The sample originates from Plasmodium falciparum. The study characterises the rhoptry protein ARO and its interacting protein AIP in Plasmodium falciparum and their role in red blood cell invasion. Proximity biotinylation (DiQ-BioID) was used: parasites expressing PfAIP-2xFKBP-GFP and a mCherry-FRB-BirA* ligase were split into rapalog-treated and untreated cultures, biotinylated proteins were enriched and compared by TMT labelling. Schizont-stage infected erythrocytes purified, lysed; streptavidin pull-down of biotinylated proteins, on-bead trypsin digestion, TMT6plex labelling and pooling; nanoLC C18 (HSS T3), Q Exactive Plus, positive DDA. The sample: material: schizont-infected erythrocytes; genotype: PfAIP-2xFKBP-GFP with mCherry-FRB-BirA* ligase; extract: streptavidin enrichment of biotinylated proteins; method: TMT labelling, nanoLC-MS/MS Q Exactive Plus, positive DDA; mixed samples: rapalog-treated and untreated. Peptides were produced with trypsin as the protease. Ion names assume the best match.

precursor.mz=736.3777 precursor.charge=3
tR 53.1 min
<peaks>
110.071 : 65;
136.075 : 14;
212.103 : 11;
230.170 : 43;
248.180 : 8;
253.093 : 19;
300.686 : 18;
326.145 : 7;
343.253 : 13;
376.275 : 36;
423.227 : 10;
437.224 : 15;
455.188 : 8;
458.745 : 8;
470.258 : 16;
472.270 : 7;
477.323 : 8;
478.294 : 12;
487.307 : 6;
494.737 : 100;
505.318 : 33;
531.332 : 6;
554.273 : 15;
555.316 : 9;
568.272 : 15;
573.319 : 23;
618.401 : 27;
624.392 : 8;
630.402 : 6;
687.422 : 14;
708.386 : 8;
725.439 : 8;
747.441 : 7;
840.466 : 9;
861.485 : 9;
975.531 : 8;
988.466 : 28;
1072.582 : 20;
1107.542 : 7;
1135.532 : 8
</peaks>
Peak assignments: 376.275 (y_1 +K[TMT6plex]), 505.318 (y_2 +E), 618.401 (y_3 +I), 747.441 (y_4 +E), 861.485 (y_5 +N), 975.531 (y_6 +N), 1072.582 (y_7 +P), 472.270 (b_2 +[TMT6plex]-NQ), 573.319 (b_3 +T), 437.224 (b_5(2+) +YH), 988.466 (b_6 +D), 494.737 (b_6(2+)), 1135.532 (b_7 +F), 568.272 (b_7(2+)), 487.307 (y_2-18), 1107.542 (a_7), 212.103 (int PN), 253.093 (int HD), 326.145 (int PNN), 455.188 (int PNNE), 110.071 (H immonium), 136.075 (Y immonium), 230.170 (whole tag)
Best match: [TMT6plex]-NQTYHDFPNNEIEK[TMT6plex], near certain
Modified residues: a TMT 6/10/11-plex tag on the N-terminus and a TMT 6/10/11-plex tag on K14
Theoretical neutral mass: 2206.1060 Da
Error: +2.4 ppm
Share of listed intensity explained: 74%
Bond coverage: 11 of 13
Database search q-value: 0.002
Protein: Vesicle-fusing ATPase (PF3D7_0303000, O77313)
Location: 717-730
Taxon: Plasmodium falciparum
Measured neutral mass: 2206.111 Da
Residues whose order the peaks leave open: N1-Q2, Y4-H5